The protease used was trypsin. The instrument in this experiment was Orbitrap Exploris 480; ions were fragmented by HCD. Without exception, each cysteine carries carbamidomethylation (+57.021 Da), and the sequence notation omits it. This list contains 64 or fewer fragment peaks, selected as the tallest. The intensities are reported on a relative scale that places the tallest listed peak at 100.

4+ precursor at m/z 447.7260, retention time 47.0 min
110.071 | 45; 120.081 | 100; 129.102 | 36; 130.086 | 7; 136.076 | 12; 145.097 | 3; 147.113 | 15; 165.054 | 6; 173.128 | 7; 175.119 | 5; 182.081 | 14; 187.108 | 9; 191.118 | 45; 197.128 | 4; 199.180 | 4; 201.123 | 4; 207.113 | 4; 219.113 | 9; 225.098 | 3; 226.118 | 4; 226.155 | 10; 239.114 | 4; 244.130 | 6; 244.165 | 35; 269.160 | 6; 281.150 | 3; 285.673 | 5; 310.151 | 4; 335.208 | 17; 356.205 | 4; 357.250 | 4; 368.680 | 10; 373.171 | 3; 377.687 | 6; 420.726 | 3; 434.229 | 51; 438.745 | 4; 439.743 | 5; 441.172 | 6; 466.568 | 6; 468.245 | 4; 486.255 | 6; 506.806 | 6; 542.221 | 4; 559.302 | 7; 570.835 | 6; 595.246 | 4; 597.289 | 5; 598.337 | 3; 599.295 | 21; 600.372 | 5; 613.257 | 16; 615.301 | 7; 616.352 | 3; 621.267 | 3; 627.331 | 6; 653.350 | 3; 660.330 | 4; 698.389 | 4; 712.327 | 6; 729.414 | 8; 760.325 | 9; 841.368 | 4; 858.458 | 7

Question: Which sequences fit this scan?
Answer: AFATHSTDVEEDKIPK
Estimated probability: 99%

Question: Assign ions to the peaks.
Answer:
ion	m/z
Imm-H	110.071
Imm-F	120.081
y1-H2O	129.102
y1-NH3	130.086
y1	147.113
a2	191.118
b2	219.113
int. HS	225.098
y2-H2O	226.155
int. TH	239.114
int. DK	244.130
y2	244.165
int. ATH	310.151
y6-H2O²⁺	356.205
y3	357.250
int. EDK	373.171
y7-H2O²⁺	420.726
int. HSTD	441.172
y12³⁺	466.568
int. EDKI	486.255
y5	600.372
y6	729.414
y7	858.458

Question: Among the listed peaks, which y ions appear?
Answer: y1, y2, y3, y5, y6, y7 and y12.

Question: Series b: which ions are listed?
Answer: b2.

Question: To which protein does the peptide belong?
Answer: S-arrestin (SAG, P08168), residues 151 to 166.